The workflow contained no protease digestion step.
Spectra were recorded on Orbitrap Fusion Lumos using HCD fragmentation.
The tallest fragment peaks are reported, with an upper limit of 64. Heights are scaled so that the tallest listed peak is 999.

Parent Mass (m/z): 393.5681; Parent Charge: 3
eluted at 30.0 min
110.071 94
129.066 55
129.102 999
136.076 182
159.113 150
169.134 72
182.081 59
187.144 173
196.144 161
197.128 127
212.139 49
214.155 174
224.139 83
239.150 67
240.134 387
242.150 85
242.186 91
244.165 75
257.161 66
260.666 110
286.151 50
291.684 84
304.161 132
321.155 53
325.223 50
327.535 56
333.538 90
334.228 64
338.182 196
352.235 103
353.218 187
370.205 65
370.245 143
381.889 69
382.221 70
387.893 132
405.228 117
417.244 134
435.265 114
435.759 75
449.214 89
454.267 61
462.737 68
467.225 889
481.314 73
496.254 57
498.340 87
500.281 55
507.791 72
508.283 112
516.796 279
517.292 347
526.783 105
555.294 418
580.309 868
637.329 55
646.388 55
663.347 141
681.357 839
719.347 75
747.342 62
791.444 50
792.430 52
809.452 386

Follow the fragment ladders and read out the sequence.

For the precursor at m/z 393.5681 in charge state 3+, the neutral mass is 1177.682 Da.

y ions, from the C-terminus, starting at water plus a proton (19.018):
y1 182.081: +163.063 = Y
y2 338.182: +156.101 = R
y3 467.225: +129.043 = E
y4 580.309: +113.084 = L/I
y5 681.357: +101.048 = T
y6 809.452: +128.095 = K
Intact peptide (MH+) less the final y ion: 369.24 = an unresolved gap

b ions in order from the N-terminus, measured from a proton (1.007):
b2 257.161: +256.154 = a gap that fits K + Q (order open)
b3 370.245: +113.084 = L/I
b4 498.340: +128.095 = K

From these steps alone: [gap 256.154]LKTLERY. L stands for leucine or isoleucine, which have the same mass.

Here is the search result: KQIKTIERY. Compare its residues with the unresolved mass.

256.154 Da is KQ, whose residues add up to 256.154.
The peptide's calculated mass is 1177.682 Da.

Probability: 0.99
Peak identities: 182.081 y1 +Y, 338.182 y2 +R, 467.225 y3 +E, 580.309 y4 +I, 681.357 y5 +T, 809.452 y6 +K, 405.228 y6 2+, 257.161 b2 +KQ, 370.245 b3 +I, 498.340 b4 +K, 321.155 y2-NH3, 449.214 y3-H2O, 663.347 y5-H2O, 791.444 y6-H2O, 792.430 y6-NH3, 516.796 y8-H2O 2+, 517.292 y8-NH3 2+, 239.150 b2-H2O, 240.134 b2-NH3, 352.235 b3-H2O, 353.218 b3-NH3, 481.314 b4-NH3, 291.684 b5-NH3 2+, 387.893 parent-NH3 3+, 214.155 internal QI-CO, 242.150 internal QI, 242.186 internal IK, 286.151 internal ER, 500.281 internal TIER, 136.076 imm(Y)